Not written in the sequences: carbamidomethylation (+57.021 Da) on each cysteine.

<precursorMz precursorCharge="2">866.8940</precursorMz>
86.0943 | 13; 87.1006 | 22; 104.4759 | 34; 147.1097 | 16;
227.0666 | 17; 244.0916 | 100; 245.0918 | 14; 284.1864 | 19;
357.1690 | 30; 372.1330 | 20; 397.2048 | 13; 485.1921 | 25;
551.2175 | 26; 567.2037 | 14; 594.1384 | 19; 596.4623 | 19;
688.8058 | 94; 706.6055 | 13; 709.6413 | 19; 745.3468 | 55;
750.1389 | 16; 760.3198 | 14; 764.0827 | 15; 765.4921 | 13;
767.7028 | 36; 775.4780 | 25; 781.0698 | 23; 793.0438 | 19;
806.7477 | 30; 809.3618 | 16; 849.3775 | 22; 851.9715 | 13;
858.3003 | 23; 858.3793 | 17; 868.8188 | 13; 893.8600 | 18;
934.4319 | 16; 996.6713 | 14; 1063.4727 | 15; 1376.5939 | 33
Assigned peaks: 86.0943 is Imm-L/I | 147.1097 is y1 | 227.0666 is b2-NH3 | 244.0916 is b2 | 688.8058 is y11++ | 745.3468 is y12++ | 858.3793 is precursor-NH3++ | 934.4319 is y7 | 1063.4727 is y8 | 1376.5939 is y11
First choice: DQLPESESDENWRK, high
Modified residues: none
Elemental formula: C72H109N21O29
Monoisotopic mass: 1731.7700 Da
Share of listed intensity explained: 39%
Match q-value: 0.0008
Protein match: DUF2267 domain-containing protein (HFX_1777, I3R5H2)
Position in protein: 113-126
Residues whose order the peaks leave open: D1-Q2, P4-S6, S8-R13

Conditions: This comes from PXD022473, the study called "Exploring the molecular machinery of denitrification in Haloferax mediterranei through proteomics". Species of origin: Haloferax mediterranei ATCC 33500. The study characterises the membrane proteome of the haloarchaeon Haloferax mediterranei grown anaerobically with nitrate (denitrifying conditions). Membranes were solubilised with Triton X-100 into micelles, which were enriched for denitrification enzymes by two anion-exchange chromatography steps, and the crude extract and eluates were analysed by LC-MS/MS. Experimental condition: strain: R-4 (ATCC 33500); material: membrane fraction (detergent micelles); genotype: wild type; treatment: anaerobic with 50 mM nitrate (denitrifying); time: 6 days anaerobic incubation; medium: 20% salt water with 0.5% yeast extract; extract: Triton X-100 solubilised membrane proteins; method: reversed-phase peptide LC, positive ESI QTOF, Auto MS/MS. Digestion of the proteins employed trypsin. Peptides were fragmented with CID.